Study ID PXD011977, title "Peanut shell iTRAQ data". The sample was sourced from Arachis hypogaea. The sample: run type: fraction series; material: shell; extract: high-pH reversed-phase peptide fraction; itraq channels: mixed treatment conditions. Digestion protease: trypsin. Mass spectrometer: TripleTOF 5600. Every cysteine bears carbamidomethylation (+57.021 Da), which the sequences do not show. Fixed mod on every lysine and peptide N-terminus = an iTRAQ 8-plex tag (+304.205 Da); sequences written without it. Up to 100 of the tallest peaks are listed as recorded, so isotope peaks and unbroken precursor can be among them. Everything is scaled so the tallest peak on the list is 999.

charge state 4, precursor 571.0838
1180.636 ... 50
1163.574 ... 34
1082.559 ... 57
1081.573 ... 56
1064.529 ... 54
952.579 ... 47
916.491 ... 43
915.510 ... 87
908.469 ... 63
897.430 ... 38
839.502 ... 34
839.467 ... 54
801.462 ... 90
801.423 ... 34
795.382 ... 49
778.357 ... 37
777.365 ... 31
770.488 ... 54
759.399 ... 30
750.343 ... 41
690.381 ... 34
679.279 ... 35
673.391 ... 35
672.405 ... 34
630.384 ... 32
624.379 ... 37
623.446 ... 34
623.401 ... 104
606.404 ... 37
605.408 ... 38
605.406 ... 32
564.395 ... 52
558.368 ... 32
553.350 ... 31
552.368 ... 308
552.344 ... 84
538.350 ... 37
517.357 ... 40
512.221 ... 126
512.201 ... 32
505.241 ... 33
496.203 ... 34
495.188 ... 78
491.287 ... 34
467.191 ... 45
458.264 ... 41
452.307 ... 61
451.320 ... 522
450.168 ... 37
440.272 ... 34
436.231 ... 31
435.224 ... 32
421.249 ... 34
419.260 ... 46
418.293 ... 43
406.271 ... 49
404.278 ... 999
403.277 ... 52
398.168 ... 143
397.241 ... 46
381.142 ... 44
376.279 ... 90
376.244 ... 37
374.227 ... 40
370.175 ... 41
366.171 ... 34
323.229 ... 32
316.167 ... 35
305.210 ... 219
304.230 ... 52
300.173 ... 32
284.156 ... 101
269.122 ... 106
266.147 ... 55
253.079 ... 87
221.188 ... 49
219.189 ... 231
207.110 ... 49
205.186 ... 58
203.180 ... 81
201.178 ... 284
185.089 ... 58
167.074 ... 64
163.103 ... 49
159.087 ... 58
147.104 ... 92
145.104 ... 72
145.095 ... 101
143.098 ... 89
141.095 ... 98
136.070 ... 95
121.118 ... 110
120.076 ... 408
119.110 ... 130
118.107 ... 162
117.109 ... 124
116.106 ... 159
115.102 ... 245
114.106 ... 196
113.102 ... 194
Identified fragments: reporter = 113.102 | reporter = 114.106 | reporter = 115.102 | reporter = 116.106 | reporter = 117.109 | reporter = 118.107 | reporter = 119.110 | reporter = 121.118 | int PGN = 269.122 | a1 = 376.279 | int PGNE = 398.168 | b1 = 404.278 | y1 = 451.320 | y2 = 552.368 | y3 = 623.401 | b4 = 672.405 | y5-H2O = 839.502 | y6-H2O = 952.579 | b8-H2O = 1081.573 | b8-NH3 = 1082.559 | b9-H2O = 1180.636
Match: VPGNENPSVLISFATK
Match probability: 0.90
Close rivals: none close
Calculated monoisotopic mass: 2280.2939 Da
Precursor error: +5.3 ppm
Share of listed intensity explained: 44%
Backbone bonds with an ion: 5 of 15
Protein match: Clathrin heavy chain (Ahy_B10g103140, A0A444X3L0)
Protein's organism: Arachis hypogaea
Residues whose order the peaks leave open: P2-N4, E5-F13